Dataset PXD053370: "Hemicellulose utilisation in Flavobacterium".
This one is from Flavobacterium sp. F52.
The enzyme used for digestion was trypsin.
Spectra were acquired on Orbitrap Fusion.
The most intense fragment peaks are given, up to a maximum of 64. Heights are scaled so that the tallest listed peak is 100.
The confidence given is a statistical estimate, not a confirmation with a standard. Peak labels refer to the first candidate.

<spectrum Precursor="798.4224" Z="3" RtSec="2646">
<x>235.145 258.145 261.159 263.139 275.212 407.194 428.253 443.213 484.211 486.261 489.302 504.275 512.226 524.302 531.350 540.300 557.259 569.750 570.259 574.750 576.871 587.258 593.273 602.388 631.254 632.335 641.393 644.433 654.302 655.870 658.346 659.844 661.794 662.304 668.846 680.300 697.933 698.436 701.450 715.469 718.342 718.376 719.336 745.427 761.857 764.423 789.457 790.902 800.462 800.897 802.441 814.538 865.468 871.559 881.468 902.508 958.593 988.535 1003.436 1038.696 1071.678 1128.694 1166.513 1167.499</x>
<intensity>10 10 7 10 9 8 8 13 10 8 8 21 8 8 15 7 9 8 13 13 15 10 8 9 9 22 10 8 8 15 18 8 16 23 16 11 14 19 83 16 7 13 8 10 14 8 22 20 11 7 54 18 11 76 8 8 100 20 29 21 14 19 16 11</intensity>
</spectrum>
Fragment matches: {"y5": 531.350, "y6": 644.433, "y7": 701.450, "y8": 814.538, "y9": 871.559, "y10": 958.593, "y11": 1071.678, "y12": 1128.694, "b9": 1003.436, "b10": 1166.513, "b12 2+": 661.794, "b13 2+": 718.342, "b14 2+": 761.857, "b10-H2O 2+": 574.750, "int(YV-CO)": 235.145, "int(GIS)": 258.145, "int(YV)": 263.139, "int(SYVG)": 407.194}
Peptide call: DKPMDELSSYVGISGLGLTLGIK 0.99
PTMs: none; Formula: C106H177N25O35S; Calculated monoisotopic mass: 2392.2560 Da; Precursor error: -4.4 ppm; Cleavages seen: 10 of 22; Precursor neutral mass: 2392.245 Da; Order not shown by the fragments: D1-S9, T19-K23